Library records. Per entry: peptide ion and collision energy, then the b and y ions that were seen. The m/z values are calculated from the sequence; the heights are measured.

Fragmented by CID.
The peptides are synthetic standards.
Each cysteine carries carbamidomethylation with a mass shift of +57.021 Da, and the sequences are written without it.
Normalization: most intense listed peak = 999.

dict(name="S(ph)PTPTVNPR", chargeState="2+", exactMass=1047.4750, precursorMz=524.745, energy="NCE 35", peakList=[
    (175.119, 40, "y1"),
    (265.058, 360, "b2"),
    (272.172, 380, "y2"),
    (342.195, 80, "y6^2"),
    (366.106, 430, "b3"),
    (386.215, 380, "y3"),
    (392.719, 589, "y7^2"),
    (441.246, 20, "y8^2"),
    (463.159, 30, "b4"),
    (485.283, 100, "y4"),
    (564.207, 40, "b5"),
    (586.331, 40, "y5"),
    (663.275, 100, "b6"),
    (683.383, 999, "y6"),
    (777.318, 250, "b7"),
    (784.431, 20, "y7"),
    (874.371, 10, "b8")
])

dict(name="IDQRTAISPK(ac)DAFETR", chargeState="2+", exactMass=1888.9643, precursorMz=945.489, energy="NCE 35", peakList=[
    (276.167, 20, "y2"),
    (623.315, 200, "y5"),
    (798.447, 20, "b7"),
    (831.434, 999, "y14^2"),
    (885.479, 10, "b8"),
    (888.947, 10, "y15^2"),
    (1005.500, 30, "y8"),
    (1092.532, 30, "y9"),
    (1205.616, 10, "y10"),
    (1267.664, 160, "b11"),
    (1276.653, 20, "y11"),
    (1377.701, 20, "y12"),
    (1614.812, 40, "b14")
])

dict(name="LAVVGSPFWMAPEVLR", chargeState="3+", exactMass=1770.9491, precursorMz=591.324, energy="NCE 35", peakList=[
    (175.119, 10, "y1"),
    (185.128, 30, "b2"),
    (284.197, 50, "b3"),
    (288.203, 20, "y2"),
    (307.187, 500, "y5^2"),
    (342.706, 130, "y6^2"),
    (383.265, 40, "b4"),
    (387.271, 50, "y3"),
    (408.226, 50, "y7^2"),
    (501.265, 60, "y8^2"),
    (516.314, 100, "y4"),
    (527.319, 10, "b6"),
    (574.800, 70, "y9^2"),
    (613.367, 999, "y5"),
    (624.372, 20, "b7"),
    (684.404, 270, "y6"),
    (695.353, 30, "y12^2"),
    (744.887, 110, "y13^2"),
    (771.440, 20, "b8"),
    (794.421, 260, "y14^2"),
    (815.444, 80, "y7"),
    (829.940, 30, "y15^2"),
    (957.519, 30, "b9"),
    (1088.560, 40, "b10"),
    (1159.597, 100, "b11")
])

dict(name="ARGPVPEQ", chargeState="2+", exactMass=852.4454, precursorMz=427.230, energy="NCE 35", peakList=[
    (147.076, 60, "y1"),
    (228.146, 10, "b2"),
    (276.119, 10, "y2"),
    (354.195, 10, "b7^2"),
    (373.172, 879, "y3"),
    (481.288, 999, "b5"),
    (578.341, 20, "b6"),
    (626.314, 20, "y6"),
    (707.383, 160, "b7")
])